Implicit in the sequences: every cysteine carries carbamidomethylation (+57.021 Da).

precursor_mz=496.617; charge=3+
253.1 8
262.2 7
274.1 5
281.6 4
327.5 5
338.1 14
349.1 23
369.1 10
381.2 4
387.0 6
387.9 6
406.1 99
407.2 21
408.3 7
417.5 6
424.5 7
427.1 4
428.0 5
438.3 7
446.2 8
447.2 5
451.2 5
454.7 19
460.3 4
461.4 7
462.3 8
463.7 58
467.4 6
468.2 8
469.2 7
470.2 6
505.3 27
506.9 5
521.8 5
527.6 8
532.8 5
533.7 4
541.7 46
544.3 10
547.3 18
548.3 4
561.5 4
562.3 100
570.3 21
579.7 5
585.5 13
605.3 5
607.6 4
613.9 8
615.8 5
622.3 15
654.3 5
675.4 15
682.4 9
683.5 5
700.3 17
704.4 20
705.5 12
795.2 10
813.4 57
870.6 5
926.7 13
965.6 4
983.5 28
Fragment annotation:
- 262.2: y2 +SR
- 349.1: y3 +S
- 406.1: y4 +G
- 505.3: y5 +V
- 253.1: y5++
- 562.3: y6 +G
- 281.6: y6++
- 675.4: y7 +L
- 338.1: y7++
- 451.2: y9++ +II
- 274.1: b3 +N(+0.98)GT
- 700.3: b7
- 813.4: b8 +I
- 926.7: b9 +L
- 463.7: b9++
- 983.5: b10 +G
- 541.7: b11++ +V
- 613.9: b13++ +GS
- 544.3: y6-H2O
- 369.1: b4-H2O
- 454.7: b9-H2O++
- 965.6: b10-H2O
- 570.3: b12++ or b6-NH3
Call: N(+0.98)GTIISIILGVGSSR [almost certain]
Elemental formula: C64H114N18O22 | Measured neutral mass: 1486.829 Da | Stretches of unproven order: N1-T3, I4-S6, S14-R15

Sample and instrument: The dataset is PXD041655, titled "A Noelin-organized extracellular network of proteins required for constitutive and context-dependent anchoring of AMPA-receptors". The study covers Mus musculus and Rattus norvegicus. Enzymatic digestion was performed using trypsin. The method of fragmentation was CID. Fragment tolerance: 0.5 m/z.